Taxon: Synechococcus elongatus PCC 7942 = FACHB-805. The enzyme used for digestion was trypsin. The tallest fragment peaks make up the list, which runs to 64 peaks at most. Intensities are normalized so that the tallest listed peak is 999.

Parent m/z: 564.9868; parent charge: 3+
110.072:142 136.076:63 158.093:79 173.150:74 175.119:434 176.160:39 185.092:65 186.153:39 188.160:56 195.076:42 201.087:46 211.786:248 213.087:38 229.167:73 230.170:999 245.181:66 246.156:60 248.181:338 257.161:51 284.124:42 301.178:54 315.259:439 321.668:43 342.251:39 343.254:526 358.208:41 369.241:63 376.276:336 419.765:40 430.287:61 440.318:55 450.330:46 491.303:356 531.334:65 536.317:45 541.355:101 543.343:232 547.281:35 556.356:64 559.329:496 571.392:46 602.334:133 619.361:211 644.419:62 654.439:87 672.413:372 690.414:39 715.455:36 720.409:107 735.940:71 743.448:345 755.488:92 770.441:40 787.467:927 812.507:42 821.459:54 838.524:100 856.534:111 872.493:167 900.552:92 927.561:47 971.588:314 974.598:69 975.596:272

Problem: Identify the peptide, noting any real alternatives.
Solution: (tmt)-LSEIAETTQDK(tmt)
Confidence in the match: 99%

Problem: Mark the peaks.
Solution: 376.28 -> y1, 491.30 -> y2, 246.16 -> y2++, 619.36 -> y3, 720.41 -> y4, 821.46 -> y5, 343.25 -> b1, 430.29 -> b2, 559.33 -> b3, 672.41 -> b4, 743.45 -> b5, 872.49 -> b6, 602.33 -> y3-NH3, 301.18 -> y3-H2O++, 315.26 -> a1, 531.33 -> a3, 644.42 -> a4, 715.46 -> a5, 230.17 -> intact tag
Looks chimeric with: (tmt)-LPTLTTVR, 2+, precursor 565.36. Ions: 175.12 -> y1, 541.36 -> b3, 654.44 -> b4, 690.41 -> y6, 755.49 -> b5, 787.47 -> y7, 856.53 -> b6